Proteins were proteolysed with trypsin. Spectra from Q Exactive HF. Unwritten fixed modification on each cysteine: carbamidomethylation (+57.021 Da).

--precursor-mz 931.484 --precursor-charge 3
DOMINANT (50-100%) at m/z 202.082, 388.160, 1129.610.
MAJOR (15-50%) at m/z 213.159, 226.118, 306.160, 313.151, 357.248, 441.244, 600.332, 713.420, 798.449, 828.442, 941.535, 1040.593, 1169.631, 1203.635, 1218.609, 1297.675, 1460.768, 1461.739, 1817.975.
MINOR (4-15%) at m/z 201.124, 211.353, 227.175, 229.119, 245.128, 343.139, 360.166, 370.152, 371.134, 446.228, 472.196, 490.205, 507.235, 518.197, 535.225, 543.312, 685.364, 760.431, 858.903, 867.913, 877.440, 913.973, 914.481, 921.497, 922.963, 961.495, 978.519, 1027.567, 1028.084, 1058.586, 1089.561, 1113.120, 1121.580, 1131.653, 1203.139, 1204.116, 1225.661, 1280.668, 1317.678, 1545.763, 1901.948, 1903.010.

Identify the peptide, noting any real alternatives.
SNWFPAGSKPFIYQEVIDLGGEPIK - almost certain, 99%

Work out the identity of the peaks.
201.124: internal-EV-28 | 202.082: b2 | 213.159: internal-VI | 226.118: internal-PAG | 229.119: internal-EV | 245.128: internal-FP | 313.151: internal-PAGS | 357.248: y3 | 360.166: a3 | 370.152: b3-18 | 371.134: b3-17 | 388.160: b3 | 441.244: internal-PAGSK | 507.235: a4 | 518.197: b4-17 | 535.225: b4 | 543.312: y5 | 600.332: y6 | 713.420: y7 | 828.442: y8 | 867.913: b15-18^2+ | 941.535: y9 | 1040.593: y10 | 1129.610: y21^2+ | 1169.631: y11 | 1203.139: y22^2+ | 1203.635: y22^2+ isotope | 1218.609: b22^2+ | 1280.668: y12-17 | 1297.675: y12 | 1460.768: y13 | 1817.975: y16

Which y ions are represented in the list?
y3, y5, y6, y7, y8, y9, y10, y11, y12, y13, y16, y21 and y22.

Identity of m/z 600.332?
It is y6 at m/z 600.332: the last 6 residues (GGEPIK), charge 1+.